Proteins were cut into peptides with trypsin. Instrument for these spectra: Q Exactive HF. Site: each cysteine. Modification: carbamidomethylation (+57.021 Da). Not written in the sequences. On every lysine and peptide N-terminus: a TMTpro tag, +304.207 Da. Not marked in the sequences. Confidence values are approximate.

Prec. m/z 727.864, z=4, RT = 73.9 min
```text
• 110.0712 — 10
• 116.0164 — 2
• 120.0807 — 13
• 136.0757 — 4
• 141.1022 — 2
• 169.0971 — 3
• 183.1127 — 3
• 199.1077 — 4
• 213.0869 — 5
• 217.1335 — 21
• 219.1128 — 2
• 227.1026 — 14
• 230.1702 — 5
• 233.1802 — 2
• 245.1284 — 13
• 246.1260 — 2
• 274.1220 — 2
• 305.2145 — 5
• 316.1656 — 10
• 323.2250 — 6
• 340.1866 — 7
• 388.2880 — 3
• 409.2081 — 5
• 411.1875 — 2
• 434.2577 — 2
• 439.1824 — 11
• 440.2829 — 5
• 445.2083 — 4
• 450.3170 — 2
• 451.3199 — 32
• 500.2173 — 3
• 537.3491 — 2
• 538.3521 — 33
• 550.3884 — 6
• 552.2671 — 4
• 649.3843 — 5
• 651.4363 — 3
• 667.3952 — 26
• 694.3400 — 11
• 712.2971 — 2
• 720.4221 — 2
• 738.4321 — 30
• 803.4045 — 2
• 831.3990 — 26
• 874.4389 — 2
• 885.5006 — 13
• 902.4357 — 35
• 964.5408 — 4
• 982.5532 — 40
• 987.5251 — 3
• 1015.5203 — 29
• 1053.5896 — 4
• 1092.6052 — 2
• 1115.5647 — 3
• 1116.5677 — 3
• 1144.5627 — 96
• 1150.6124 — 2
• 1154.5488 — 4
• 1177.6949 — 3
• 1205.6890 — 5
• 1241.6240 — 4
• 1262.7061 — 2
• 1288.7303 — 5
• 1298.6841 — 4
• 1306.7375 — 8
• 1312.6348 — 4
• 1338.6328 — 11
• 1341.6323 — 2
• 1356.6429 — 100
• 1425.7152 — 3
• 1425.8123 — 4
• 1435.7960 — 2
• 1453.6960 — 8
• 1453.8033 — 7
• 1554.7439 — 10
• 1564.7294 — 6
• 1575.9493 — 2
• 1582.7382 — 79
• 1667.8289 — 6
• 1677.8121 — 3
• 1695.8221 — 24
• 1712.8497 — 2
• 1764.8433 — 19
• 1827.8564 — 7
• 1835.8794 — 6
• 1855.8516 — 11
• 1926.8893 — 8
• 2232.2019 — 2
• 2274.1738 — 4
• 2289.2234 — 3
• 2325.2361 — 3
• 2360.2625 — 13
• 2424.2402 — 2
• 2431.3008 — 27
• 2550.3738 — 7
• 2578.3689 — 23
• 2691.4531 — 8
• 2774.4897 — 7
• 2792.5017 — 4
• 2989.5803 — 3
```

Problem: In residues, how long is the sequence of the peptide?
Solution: The peptide has 20 residues.

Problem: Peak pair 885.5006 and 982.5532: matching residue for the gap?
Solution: The match is proline (P): gap 97.0526, residue mass 97.0528.

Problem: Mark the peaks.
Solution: y1 +K = 451.32, y2 +S = 538.35, y3 +E = 667.40, y4 +A = 738.43, y5 +F = 885.50, y6 +P = 982.55, y7 +A = 1053.59, y12 = 1667.83, b1 +E = 434.26, b3 +ME = 694.34, b4 +H = 831.40, b5 +A = 902.44, b6 +L = 1015.52, b7 +E = 1144.56, b8 +P = 1241.62, b9 +D = 1356.64, b10 +P = 1453.70, b11 +E = 1582.74, b12 +L = 1695.82, b13 +C = 1855.85, b14 +A = 1926.89, y3-H2O = 649.38, y4-H2O = 720.42, y6-H2O = 964.54, y13-NH3++ = 874.44, b9-H2O = 1338.63, b11-H2O = 1564.73, b12-H2O = 1677.81, a4 = 803.40, a6 = 987.53, a7 = 1116.57, a11 = 1554.74, a13 = 1827.86, AP-CO internal = 141.10, AP internal = 169.10, EP-CO internal = 199.11, PD internal = 213.09, PF-CO internal = 217.13, FA internal = 219.11, EP internal = 227.10, PF internal = 245.13, LC-CO internal = 246.13, LC internal = 274.12, APF internal = 316.17, LEP internal = 340.19, EPDP internal = 439.18, PFAE internal = 445.21, PELC internal = 500.22, PDPEL internal = 552.27, PDPELC internal = 712.30, immonium H = 110.07, immonium F = 120.08, intact tag = 305.21

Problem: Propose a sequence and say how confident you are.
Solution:
#1 EMEHALEPDPELCAPFAESK (very strong)

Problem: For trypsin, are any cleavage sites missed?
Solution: Zero missed sites.